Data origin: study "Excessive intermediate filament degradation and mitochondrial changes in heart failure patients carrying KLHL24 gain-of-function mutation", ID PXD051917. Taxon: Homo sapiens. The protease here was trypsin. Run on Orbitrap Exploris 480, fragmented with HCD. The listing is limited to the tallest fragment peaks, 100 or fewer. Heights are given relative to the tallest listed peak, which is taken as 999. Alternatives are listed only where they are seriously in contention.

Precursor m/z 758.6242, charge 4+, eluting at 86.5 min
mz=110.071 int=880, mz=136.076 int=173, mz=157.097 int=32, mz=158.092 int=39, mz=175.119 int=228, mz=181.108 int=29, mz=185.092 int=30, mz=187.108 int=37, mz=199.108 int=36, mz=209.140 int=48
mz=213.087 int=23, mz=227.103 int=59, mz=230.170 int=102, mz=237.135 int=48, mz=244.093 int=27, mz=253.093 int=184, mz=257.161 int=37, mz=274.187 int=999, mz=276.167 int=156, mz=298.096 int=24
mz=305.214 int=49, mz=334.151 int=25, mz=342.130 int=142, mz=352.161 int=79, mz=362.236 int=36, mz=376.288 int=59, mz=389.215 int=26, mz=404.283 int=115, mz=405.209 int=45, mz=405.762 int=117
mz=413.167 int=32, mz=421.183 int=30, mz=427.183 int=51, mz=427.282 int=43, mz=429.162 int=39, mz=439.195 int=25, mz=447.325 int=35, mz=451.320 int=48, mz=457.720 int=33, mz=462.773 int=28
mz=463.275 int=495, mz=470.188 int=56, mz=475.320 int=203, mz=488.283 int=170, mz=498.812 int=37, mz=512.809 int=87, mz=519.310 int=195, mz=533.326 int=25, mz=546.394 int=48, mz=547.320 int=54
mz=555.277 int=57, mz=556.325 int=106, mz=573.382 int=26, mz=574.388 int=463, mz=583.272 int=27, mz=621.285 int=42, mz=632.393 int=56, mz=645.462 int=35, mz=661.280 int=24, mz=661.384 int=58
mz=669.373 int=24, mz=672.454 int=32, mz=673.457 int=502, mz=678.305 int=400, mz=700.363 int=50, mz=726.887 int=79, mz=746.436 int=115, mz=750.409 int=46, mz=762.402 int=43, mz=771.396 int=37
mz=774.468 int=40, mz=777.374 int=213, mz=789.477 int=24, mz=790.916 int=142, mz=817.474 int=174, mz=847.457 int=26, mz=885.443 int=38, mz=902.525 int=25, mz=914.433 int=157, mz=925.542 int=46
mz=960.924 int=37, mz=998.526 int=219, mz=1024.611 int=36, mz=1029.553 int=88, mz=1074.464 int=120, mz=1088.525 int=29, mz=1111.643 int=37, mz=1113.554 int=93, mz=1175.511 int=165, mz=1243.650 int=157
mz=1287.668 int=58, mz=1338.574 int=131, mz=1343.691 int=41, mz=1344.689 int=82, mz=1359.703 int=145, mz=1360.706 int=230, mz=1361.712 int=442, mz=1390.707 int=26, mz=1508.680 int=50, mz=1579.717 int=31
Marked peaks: {"175.119": "y1", "276.167": "y2", "405.209": "y3", "621.285": "y5", "678.305": "y6", "777.374": "y7", "914.433": "y8", "457.720": "y8^2", "1074.464": "y9", "1175.511": "y10", "1338.574": "y11", "1508.680": "y13", "1579.717": "y14", "960.924": "y17^2", "362.236": "b1", "475.320": "b2", "574.388": "b3", "673.457": "b4", "405.762": "b5^2", "925.542": "b6", "463.275": "b6^2", "1024.611": "b7", "512.809": "b7^2", "1111.643": "b8", "556.325": "b8^2", "669.373": "b10^2", "726.887": "b11^2", "762.402": "b12^2", "790.916": "b13^2", "847.457": "b14^2", "158.092": "y1-NH3", "661.280": "y6-NH3", "547.320": "b8-H2O^2", "447.325": "a2", "546.394": "a3", "645.462": "a4", "157.097": "VG internal", "185.092": "SP internal", "187.108": "VS internal", "199.108": "PE-CO internal", "209.140": "VH-CO internal", "227.103": "PE internal", "237.135": "VH internal", "244.093": "DAG internal", "253.093": "HD internal", "298.096": "C(+57.02)H internal", "342.130": "PED internal", "352.161": "VHD internal", "413.167": "PEDA internal", "429.162": "SPED internal", "439.195": "HDVS internal", "470.188": "PEDAG internal", "583.272": "PEDAGL internal", "110.071": "Imm-H", "136.076": "Imm-Y", "305.214": "whole tag"}
Possible sequences:
#1 (+304.21)-GLVVHDVSPEDAGLYTC(+57.02)HVGSEETR (99%)
Modifications: a TMTpro tag on the N-terminus and carbamidomethylation on C17
Chemical formula: C123[13C]7H204N34[15N]2O45S
Calculated mass: 3030.4678 Da
Error: -0.0 ppm
Explained intensity: 60%
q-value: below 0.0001
Source protein: Obscurin (OBSCN, Q5VST9)
Protein's organism: Homo sapiens
Precursor neutral mass: 3030.468 Da
Order taken from the database: P9-E10, S21-E22